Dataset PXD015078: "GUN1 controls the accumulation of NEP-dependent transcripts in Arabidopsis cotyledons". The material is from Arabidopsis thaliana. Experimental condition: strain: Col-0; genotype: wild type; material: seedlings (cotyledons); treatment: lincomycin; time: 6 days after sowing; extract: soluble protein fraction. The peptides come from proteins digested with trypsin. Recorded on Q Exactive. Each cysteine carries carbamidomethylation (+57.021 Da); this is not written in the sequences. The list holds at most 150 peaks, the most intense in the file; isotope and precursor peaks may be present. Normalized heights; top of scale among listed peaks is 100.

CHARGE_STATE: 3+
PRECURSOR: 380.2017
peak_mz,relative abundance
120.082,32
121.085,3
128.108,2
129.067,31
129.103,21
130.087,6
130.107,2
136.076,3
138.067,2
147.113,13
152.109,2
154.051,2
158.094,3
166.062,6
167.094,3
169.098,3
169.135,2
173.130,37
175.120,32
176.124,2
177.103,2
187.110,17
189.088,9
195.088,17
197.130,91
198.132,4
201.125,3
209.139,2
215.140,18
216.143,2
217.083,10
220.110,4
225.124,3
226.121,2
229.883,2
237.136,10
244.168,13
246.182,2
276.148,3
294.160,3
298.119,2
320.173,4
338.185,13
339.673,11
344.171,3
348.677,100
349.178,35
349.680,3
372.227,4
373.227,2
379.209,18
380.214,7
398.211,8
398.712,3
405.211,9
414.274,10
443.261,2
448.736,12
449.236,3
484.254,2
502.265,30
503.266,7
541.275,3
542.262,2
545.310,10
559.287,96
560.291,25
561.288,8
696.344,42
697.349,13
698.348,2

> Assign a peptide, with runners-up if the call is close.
{"EITVHGPTER": "almost certain"}

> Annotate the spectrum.
158.094 y(1)-NH3+
167.094 internal-HG-CO
173.130 internal-TV-CO
175.120 y(1)+
176.124 y(1)+ isotope
195.088 internal-HG
201.125 internal-TV
209.139 internal-VH-CO
215.140 a(2)+
216.143 a(2)+ isotope
225.124 b(2)-H2O+
237.136 internal-VH
294.160 internal-VHG
320.173 internal-TVH-H2O
338.185 internal-TVH
339.673 y(6)-H2O++
348.677 y(6)++
349.178 y(6)++ isotope
349.680 y(6)++ 2nd isotope
398.211 y(7)++
398.712 y(7)++ isotope
405.211 y(3)+
448.736 y(8)++
449.236 y(8)++ isotope
484.254 y(4)-H2O+
502.265 y(4)+
503.266 y(4)+ isotope
541.275 y(5)-H2O+
542.262 y(5)-NH3+
559.287 y(5)+
560.291 y(5)+ isotope
696.344 y(6)+
697.349 y(6)+ isotope
698.348 y(6)+ 2nd isotope

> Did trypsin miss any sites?
There are none.

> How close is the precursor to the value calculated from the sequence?
The calculated m/z equals 380.1999; accordingly, the error equals +4.8 ppm.

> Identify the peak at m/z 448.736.
m/z 448.736 is due to y(8)++, that is, the last 8 residues (TVHGPTER), charge 2+.